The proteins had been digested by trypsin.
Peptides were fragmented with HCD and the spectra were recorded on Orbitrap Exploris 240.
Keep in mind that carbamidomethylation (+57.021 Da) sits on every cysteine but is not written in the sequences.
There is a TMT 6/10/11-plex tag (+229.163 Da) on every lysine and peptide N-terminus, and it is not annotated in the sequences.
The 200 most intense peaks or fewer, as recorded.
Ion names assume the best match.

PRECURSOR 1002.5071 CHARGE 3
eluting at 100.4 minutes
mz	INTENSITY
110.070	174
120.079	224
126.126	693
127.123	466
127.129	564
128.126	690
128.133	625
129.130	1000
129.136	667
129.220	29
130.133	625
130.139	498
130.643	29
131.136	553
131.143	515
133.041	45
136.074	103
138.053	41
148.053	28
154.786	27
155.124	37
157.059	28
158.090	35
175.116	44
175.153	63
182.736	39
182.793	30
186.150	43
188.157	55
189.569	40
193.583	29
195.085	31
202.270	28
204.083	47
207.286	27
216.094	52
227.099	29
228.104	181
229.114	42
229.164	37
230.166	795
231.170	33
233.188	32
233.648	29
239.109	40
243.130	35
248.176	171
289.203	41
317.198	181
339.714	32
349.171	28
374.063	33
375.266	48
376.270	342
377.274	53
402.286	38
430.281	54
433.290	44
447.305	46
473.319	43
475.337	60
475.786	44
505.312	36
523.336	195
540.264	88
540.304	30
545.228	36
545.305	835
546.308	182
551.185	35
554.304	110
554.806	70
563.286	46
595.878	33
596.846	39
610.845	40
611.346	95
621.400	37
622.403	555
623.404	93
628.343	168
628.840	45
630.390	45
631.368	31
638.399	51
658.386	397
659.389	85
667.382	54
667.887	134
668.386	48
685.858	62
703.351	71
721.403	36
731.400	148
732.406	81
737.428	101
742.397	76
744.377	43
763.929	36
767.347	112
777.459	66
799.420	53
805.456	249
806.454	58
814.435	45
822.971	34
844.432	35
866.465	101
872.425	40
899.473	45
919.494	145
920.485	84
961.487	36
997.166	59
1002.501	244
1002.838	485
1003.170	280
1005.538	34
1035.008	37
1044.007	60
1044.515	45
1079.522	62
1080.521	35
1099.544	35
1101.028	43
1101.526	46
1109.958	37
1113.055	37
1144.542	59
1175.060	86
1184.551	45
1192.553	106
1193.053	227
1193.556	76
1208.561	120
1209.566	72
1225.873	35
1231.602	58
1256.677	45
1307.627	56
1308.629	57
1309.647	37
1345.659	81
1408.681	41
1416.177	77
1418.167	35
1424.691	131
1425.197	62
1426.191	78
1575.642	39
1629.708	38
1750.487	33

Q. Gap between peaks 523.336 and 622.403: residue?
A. The interval measures 99.067 and matches valine (V), residue mass 99.068.

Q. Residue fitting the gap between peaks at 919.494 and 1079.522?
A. For a gap of 160.028, the match is cysteine (C) with carbamidomethylation, with residue mass 160.031.

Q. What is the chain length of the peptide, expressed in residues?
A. It has 21 residues.

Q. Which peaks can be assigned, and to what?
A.
120.079: immonium F
126.126: tag reporter
127.123: tag reporter
127.129: tag reporter
128.126: tag reporter
128.133: tag reporter
129.130: tag reporter
129.136: tag reporter
130.133: tag reporter
130.139: tag reporter
131.136: tag reporter
131.143: tag reporter
133.041: immonium C(cam)
136.074: immonium Y
216.094: int(TN)
229.114: int(LD)
230.166: tag ion
231.170: tag ion isotope
289.203: a1
317.198: b1
376.270: y1
377.274: y1 isotope
402.286: a2
430.281: b2
523.336: y2
545.305: b3
546.308: b3 isotope
551.185: int(FNCE)
622.403: y3
623.404: y3 isotope
630.390: a4
658.386: b4
659.389: b4 isotope
685.858: y9++
737.428: y4
742.397: y10++
777.459: a5
799.420: y11++
805.456: b5
806.454: b5 isotope
866.465: y5
899.473: y13++
919.494: b6
1002.501: precursor+++
1002.838: precursor+++ isotope
1003.170: precursor+++ 2nd isotope
1005.538: y6-NH3
1035.008: y15-H2O++
1044.007: y15++
1044.515: y15++ isotope
1079.522: b7
1080.521: b7 isotope
1101.028: y16++
1101.526: y16++ isotope
1192.553: b18++
1193.053: b18++ isotope
1193.556: b18++ 2nd isotope
1208.561: b8
1209.566: b8 isotope
1307.627: b9
1308.629: b9 isotope
1408.681: b10

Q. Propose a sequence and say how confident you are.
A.
- SLDLFNCEVTNLNAYREN[+0.9840]VFK | 0.99

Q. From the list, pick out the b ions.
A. b1, b2, b3, b4, b5, b6, b7, b8, b9, b10 and b18.

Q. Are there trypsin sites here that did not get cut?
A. 1 missed, following R16.

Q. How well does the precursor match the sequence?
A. Computed m/z 1002.5196, giving -12.5 ppm error.